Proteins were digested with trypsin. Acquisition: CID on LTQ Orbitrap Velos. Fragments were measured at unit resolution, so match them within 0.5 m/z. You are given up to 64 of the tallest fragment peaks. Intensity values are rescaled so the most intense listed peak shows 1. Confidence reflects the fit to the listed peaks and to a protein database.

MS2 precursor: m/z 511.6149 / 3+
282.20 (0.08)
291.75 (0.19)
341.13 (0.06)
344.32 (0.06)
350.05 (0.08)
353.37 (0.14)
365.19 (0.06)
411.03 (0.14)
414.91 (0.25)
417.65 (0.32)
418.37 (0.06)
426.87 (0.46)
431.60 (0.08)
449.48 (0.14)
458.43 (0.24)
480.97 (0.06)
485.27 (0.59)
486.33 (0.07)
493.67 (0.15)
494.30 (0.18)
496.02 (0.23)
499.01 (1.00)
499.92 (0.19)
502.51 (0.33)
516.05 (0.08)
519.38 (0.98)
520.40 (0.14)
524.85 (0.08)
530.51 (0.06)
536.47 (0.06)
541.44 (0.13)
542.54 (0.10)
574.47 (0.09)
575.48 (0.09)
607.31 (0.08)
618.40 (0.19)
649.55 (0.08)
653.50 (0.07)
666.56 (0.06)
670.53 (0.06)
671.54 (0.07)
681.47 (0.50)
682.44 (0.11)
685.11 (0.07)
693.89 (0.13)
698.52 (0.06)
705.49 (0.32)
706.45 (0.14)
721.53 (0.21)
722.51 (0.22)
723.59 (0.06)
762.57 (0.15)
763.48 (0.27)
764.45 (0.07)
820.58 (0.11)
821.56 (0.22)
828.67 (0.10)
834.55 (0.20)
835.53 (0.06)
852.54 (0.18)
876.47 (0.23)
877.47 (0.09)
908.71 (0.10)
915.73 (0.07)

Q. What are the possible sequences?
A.
1) KENIPVFSVGDTVK (prob. 99%)

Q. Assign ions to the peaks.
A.
519.38  y5
618.40  y6
705.49  y7
353.37  y7++
852.54  y8
426.87  y8++
524.85  y10++
485.27  b4
291.75  b5++
681.47  b6
828.67  b7
414.91  b7++
458.43  b8++
536.47  b10++
834.55  y8-H2O
449.48  b8-H2O++
499.01  b9-H2O++
685.11  b13-H2O++
653.50  a6
693.89  b13++ or y13-H2O++
486.33  b4 isotope
520.40  y5 isotope
682.44  b6 isotope
706.45  y7 isotope

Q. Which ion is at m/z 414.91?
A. At m/z 414.91 the ion is b7++, which denotes the first 7 residues (KENIPVF), charge 2+.

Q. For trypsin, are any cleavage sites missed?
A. The enzyme failed to cut after K1, giving a count of 1.

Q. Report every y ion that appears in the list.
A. y5, y6, y7, y8 and y10.